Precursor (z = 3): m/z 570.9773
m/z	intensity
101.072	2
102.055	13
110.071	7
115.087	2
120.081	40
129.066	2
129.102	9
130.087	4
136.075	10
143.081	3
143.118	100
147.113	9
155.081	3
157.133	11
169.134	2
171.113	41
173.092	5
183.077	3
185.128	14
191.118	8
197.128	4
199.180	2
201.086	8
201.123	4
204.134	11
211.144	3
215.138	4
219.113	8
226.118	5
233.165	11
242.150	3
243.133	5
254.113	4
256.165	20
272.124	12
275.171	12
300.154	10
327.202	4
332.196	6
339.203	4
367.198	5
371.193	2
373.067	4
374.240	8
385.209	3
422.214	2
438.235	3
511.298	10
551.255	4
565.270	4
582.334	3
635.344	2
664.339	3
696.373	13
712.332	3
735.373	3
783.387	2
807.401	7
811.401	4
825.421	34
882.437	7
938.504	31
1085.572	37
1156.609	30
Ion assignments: 147.113 [y(1)], 204.134 [y(2)], 275.171 [y(3)], 374.240 [y(4)], 511.298 [y(5)], 582.334 [y(6)], 696.373 [y(7)], 825.421 [y(8)], 938.504 [y(9)], 1085.572 [y(10)], 1156.609 [y(11)], 635.344 [y(12)²⁺], 171.113 [b(2)], 300.154 [b(3)], 371.193 [b(4)], 129.102 [y(1)-H2O], 130.087 [y(1)-NH3], 143.118 [a(2)], 101.072 [internal AG-CO], 115.087 [internal AA-CO], 129.066 [internal AG], 143.081 [internal AA], 157.133 [internal AL-CO], 173.092 [internal EA-CO], 183.077 [internal EA-H2O], 185.128 [internal AL], 191.118 [internal AF-CO], 201.086 [internal EA], 215.138 [internal LE-CO], 219.113 [internal AF], 243.133 [internal LE], 254.113 [internal EAA-H2O], 256.165 [internal AAL], 272.124 [internal EAA], 327.202 [internal AALA], 332.196 [internal LAF], 385.209 [internal LEAA], 422.214 [internal NAHV], 102.055 [imm(E)], 110.071 [imm(H)], 120.081 [imm(F)]
Proposed peptides:
* GLEAALAFIENAHVAGK 0.99
Modifications: none
Precursor mass error: +0.0 ppm
Matched intensity: 85%
Taxon: Danio rerio
Measured neutral mass: 1709.910 Da
Order not shown by the fragments: G1-L2

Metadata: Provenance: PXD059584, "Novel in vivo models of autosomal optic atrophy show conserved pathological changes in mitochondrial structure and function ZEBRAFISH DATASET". Biological source: Danio rerio. Sample details: material: larval heads. The digestion used trypsin. Instrument for these spectra: Q Exactive. Processing: isotope clusters collapsed and converted to charge 1; other peaks left as measured.